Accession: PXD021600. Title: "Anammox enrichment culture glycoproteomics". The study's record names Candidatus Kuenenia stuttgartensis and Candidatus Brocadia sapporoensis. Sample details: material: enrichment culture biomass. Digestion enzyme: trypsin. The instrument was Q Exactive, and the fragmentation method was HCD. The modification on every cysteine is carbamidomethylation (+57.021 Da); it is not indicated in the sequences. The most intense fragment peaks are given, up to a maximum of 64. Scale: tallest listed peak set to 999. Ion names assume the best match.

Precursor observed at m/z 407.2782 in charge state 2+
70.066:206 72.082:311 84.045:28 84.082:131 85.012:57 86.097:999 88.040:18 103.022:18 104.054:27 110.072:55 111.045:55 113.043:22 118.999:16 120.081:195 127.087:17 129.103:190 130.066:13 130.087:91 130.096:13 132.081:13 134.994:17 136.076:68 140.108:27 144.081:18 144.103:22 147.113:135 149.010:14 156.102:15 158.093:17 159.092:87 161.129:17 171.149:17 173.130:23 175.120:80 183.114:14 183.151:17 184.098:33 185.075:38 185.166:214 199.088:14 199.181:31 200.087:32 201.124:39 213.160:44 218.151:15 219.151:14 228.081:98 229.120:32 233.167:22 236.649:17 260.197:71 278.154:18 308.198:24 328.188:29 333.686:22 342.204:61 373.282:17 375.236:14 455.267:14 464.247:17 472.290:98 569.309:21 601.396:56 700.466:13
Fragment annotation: 147.113: y1 | 260.197: y2 | 373.282: y3 | 601.396: y5 | 700.466: y6 | 213.160: b2 | 129.103: y1-H2O | 130.087: y1-NH3 | 185.166: a2 | 201.124: internal LD-CO | 229.120: internal LD | 328.188: internal VLD | 342.204: internal LDI | 72.082: imm. V | 84.082: imm. K-NH3 | 86.097: imm. L/I | 88.040: imm. D
Interpretation: LVLDIIK [95%]
Chemical formula: C39H72N8O10 | Explained intensity: 59% | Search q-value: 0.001 | Neutral mass: 812.542 Da